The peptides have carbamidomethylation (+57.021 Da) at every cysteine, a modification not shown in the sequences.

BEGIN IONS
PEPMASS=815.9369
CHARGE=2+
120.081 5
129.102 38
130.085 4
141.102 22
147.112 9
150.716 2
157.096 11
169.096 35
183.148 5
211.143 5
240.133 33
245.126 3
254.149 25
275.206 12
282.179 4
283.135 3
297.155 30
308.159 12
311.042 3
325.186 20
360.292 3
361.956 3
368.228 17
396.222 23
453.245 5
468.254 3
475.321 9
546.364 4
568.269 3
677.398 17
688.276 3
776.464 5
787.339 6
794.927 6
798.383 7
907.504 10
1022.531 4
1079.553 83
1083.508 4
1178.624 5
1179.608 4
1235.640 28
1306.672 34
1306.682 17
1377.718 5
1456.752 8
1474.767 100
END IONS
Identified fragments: 129.102 -> a1; 130.085 -> y1-NH3; 141.102 -> internal PA-CO; 147.112 -> y1; 157.096 -> b1; 169.096 -> internal PA; 240.133 -> internal PAA; 254.149 -> b2; 275.206 -> y2; 297.155 -> internal PAAG; 325.186 -> b3; 368.228 -> a4; 396.222 -> b4; 453.245 -> b5; 475.321 -> y4; 546.364 -> y5; 677.398 -> y6; 776.464 -> y7; 907.504 -> y8; 1022.531 -> y9; 1079.553 -> y10; 1178.624 -> y11; 1235.640 -> y12; 1306.682 -> y13; 1377.718 -> y14; 1456.752 -> y15-H2O; 1474.767 -> y15
Best match: [Carbamyl]-LPAAGVGDMVMATVKK
Confidence: 0.90
Could also be: none
Elemental formula: C70H123N19O21S2 | Precursor error: +0.6 ppm | Explained intensity: 83% | Backbone bonds with an ion: 14 of 15 | Protein: Large ribosomal subunit protein uL14 (RPL23, P62829) | Protein positions: 52-67 | Measured neutral mass: 1629.859 Da

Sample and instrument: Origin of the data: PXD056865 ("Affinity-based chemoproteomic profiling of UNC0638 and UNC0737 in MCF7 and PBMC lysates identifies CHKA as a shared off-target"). Species of origin: Homo sapiens. Lysates competed with 20 µM compound or DMSO, enriched on UNC0965 streptavidin beads, eluted, reduced, alkylated, precipitated, trypsin digested, SPE desalted; nano-UPLC EASY-spray C18, 60 min gradient, Q Exactive DDA top15 HCD, label-free quantification. Conditions of this sample: strain: peripheral blood mononuclear cells; material: whole cell lysate; extract: affinity pull-down on immobilised UNC0965 (biotinylated UNC0638). Enzyme: trypsin. Mass spectrometer used: Q Exactive. Multiply charged fragments may be listed at their singly charged m/z, since the data were charge-deconvoluted.